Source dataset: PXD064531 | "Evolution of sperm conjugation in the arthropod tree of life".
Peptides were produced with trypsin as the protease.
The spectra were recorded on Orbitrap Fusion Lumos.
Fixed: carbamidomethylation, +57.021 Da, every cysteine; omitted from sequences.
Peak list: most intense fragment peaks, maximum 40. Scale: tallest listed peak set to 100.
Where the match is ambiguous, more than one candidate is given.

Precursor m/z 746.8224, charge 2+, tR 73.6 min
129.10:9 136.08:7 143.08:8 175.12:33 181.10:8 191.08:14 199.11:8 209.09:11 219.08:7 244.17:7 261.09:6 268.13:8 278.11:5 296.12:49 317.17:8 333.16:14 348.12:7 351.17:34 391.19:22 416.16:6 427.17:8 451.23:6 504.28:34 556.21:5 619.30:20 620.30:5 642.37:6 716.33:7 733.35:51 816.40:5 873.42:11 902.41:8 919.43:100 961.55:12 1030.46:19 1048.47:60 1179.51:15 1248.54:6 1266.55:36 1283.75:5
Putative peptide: EPSMEWNDITDR - 0.99
Calculated monoisotopic mass: 1491.6300 Da; Precursor error: +0.2 ppm; Share of listed intensity explained: 77%; Cleavages seen: 9 of 11; Order not shown by the fragments: E1-P2, T10-D11
Peak annotations:
129.10 9 ?
136.08 7 ?
143.08 8 ?
175.12 33 y(1)
181.10 8 ?
191.08 14 int. SM-CO
199.11 8 a(2)
209.09 11 b(2)-H2O
219.08 7 int. SM
244.17 7 ?
261.09 6 int. ME
268.13 8 ?
278.11 5 ?
296.12 49 b(3)-H2O
317.17 8 ?
333.16 14 ?
348.12 7 int. SME
351.17 34 ?
391.19 22 y(3)
416.16 6 int. WND
427.17 8 b(4)-H2O
451.23 6 ?
504.28 34 y(4)
556.21 5 b(5)-H2O
619.30 20 y(5)
620.30 5 ?
642.37 6 ?
716.33 7 y(6)-NH3
733.35 51 y(6)
816.40 5 ?
873.42 11 ?
902.41 8 y(7)-NH3
919.43 100 y(7)
961.55 12 ?
1030.46 19 y(8)-H2O
1048.47 60 y(8)
1179.51 15 y(9)
1248.54 6 y(10)-H2O
1266.55 36 y(10)
1283.75 5 ?